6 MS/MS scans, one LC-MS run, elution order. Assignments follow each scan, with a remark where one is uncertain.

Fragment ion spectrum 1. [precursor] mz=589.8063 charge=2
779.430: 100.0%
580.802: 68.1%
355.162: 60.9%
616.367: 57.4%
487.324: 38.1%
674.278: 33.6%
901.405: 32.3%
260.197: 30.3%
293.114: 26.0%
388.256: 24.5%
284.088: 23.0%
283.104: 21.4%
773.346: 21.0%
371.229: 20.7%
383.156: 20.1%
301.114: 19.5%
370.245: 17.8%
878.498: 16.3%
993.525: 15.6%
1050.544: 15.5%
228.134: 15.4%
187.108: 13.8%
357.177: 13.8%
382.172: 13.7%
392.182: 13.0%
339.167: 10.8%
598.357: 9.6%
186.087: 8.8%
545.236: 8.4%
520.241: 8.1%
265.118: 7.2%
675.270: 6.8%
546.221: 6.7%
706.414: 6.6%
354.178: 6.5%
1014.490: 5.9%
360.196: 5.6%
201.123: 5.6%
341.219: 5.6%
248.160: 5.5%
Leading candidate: QGDVYEVQLK
Confidence in the match: 0.99
Not ruled out: -
Precursor mass error: +0.1 ppm
Explained peaks:
- b2, 186.087
- int. VQ, 228.134
- y2, 260.197
- int. YE-28, 265.118
- b3-18, 283.104
- b3-17, 284.088
- int. YE, 293.114
- b3, 301.114
- int. EVQ-18, 339.167
- int. VQL, 341.219
- int. EVQ, 357.177
- y3-18, 370.245
- y3-17, 371.229
- b4-18, 382.172
- b4-17, 383.156
- y3, 388.256
- int. VYE, 392.182
- y4, 487.324
- int. YEVQ, 520.241
- b5-18, 545.236
- b5-17, 546.221
- precursor-18^2+, 580.802
- y5-18, 598.357
- y5, 616.367
- b6-18, 674.278
- b7-18, 773.346
- y6, 779.430
- y7, 878.498
- b8-18, 901.405
- y8, 993.525
- b9-18, 1014.490
- y9, 1050.544

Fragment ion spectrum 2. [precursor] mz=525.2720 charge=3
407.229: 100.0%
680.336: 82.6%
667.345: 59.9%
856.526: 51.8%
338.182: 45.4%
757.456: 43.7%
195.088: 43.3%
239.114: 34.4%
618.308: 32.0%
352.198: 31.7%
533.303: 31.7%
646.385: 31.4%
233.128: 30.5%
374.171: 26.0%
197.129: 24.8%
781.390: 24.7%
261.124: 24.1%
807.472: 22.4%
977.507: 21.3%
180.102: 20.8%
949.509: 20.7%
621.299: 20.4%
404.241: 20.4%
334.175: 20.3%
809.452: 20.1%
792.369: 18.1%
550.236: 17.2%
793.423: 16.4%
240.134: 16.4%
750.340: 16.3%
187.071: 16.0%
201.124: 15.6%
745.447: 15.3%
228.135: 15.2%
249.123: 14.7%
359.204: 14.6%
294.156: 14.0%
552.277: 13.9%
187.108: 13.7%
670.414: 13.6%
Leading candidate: THLAEAGINPYPYK
Confidence in the match: 0.99
Not ruled out: -
Precursor mass error: +0.3 ppm
Explained peaks:
- b2, 239.114
- y5^2+, 334.175
- b3, 352.198
- y3, 407.229
- b5, 552.277
- y5, 667.345
- b7, 680.336
- y6, 781.390
- b8, 793.423

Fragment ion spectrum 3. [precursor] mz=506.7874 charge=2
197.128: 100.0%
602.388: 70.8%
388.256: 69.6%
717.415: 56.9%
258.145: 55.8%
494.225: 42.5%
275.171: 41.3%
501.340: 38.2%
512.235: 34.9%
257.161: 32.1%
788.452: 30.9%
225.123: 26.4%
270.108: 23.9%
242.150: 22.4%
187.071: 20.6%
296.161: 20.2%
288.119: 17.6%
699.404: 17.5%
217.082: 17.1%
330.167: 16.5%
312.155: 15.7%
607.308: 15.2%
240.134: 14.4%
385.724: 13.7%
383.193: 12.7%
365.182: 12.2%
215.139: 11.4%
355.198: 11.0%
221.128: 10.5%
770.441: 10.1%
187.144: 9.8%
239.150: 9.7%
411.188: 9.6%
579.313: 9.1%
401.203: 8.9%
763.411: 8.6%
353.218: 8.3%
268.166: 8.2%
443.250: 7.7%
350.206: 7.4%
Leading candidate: [-17.0265]-QIADTIIQK
Confidence in the match: 0.99
Not ruled out: -
Precursor mass error: +0.2 ppm
Explained peaks:
- int. AD, 187.071
- int. TI-28, 187.144
- a2, 197.128
- int. TI, 215.139
- int. DT, 217.082
- b2, 225.123
- int. IQ, 242.150
- y2-18, 257.161
- y2-17, 258.145
- a3, 268.166
- int. ADT-18, 270.108
- y2, 275.171
- int. ADT, 288.119
- b3, 296.161
- int. DTI-18, 312.155
- int. DTI, 330.167
- y6-18^2+, 350.206
- a4, 383.193
- y7-18^2+, 385.724
- y3, 388.256
- int. IADT, 401.203
- b4, 411.188
- int. DTII, 443.250
- b5-18, 494.225
- y4, 501.340
- b5, 512.235
- y5, 602.388
- b6-18, 607.308
- y6-18, 699.404
- y6, 717.415
- y7-18, 770.441
- y7, 788.452

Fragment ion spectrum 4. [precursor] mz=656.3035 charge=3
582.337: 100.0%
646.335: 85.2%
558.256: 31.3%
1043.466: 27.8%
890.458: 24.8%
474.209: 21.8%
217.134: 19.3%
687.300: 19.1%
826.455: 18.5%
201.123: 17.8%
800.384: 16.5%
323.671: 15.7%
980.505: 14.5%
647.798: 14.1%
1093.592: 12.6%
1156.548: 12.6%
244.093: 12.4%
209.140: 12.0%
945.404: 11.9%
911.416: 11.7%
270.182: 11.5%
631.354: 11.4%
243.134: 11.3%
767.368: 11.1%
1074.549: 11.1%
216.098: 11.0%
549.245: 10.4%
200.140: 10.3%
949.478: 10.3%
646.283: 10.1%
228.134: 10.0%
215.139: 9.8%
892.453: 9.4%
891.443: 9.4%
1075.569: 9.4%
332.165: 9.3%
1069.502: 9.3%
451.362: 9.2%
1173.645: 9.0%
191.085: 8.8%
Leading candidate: SAWETATDTNPFPAVM[+15.9949]GR
Confidence in the match: 0.60
Not ruled out: -
Explained peaks:
- y6^2+, 323.671
- y6-64, 582.337
- b6, 646.283
- y6, 646.335
- y8-64, 826.455
- y8, 890.458
- b9-18, 945.404

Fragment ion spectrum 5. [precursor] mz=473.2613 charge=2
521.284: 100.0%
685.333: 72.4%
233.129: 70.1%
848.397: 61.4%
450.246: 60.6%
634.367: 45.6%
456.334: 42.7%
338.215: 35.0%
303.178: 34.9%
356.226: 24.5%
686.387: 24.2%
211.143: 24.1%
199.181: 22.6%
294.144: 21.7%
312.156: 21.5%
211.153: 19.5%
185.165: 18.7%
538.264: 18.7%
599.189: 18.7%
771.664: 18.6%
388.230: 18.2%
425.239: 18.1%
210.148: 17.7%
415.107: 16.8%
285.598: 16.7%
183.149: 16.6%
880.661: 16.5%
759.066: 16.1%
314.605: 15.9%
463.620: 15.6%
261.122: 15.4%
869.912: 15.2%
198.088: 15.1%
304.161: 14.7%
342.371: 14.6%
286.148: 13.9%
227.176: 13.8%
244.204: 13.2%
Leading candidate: [-17.0265]-QTVLAFQR
Confidence in the match: 0.99
Not ruled out: -
Precursor mass error: +0.1 ppm
Explained peaks:
- y2-17, 286.148
- b3-18, 294.144
- y2, 303.178
- b3, 312.156
- b4, 425.239
- y3, 450.246
- y4, 521.284
- y5, 634.367

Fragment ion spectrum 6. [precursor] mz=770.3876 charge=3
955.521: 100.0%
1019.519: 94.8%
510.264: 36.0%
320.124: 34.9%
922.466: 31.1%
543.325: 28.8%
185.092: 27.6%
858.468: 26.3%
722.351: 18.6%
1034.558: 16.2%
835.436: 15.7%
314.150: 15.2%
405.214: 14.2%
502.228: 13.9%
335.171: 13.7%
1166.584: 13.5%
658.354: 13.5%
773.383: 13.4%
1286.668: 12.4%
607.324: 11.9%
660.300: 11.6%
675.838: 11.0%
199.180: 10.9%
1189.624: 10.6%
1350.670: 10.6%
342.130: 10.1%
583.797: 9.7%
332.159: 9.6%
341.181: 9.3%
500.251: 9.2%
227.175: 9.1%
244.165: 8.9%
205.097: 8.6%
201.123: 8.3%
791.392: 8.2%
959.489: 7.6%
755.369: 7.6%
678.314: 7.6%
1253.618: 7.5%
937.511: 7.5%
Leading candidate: FGDISASIPAPSFPSLDM[+15.9949]ATIR
Confidence in the match: 0.99
Not ruled out: -
Precursor mass error: +0.0 ppm
Explained peaks:
- int. PS, 185.092
- int. IS, 201.123
- b2, 205.097
- int. PSF-18, 314.150
- b3, 320.124
- int. PSF, 332.159
- int. PAPSF, 500.251
- b5-18, 502.228
- y9^2+, 510.264
- y5-64, 543.325
- y10^2+, 583.797
- y5, 607.324
- y6-64, 658.354
- b7-18, 660.300
- y12^2+, 675.838
- b7, 678.314
- y6, 722.351
- b8-18, 773.383
- b8, 791.392
- y7, 835.436
- y8-64, 858.468
- y8, 922.466
- y9-64, 955.521
- b10, 959.489
- y9, 1019.519
- y10, 1166.584
- y11-64, 1189.624
- y11, 1253.618
- y12-64, 1286.668
- y12, 1350.670

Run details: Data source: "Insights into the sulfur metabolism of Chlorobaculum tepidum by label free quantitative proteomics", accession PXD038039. Organism: Chlorobaculum tepidum TLS. Sample conditions: material: extracellular sulfur globules; time: 40 hours post incubation. The proteins had been digested by trypsin. Ion dissociation was performed by HCD.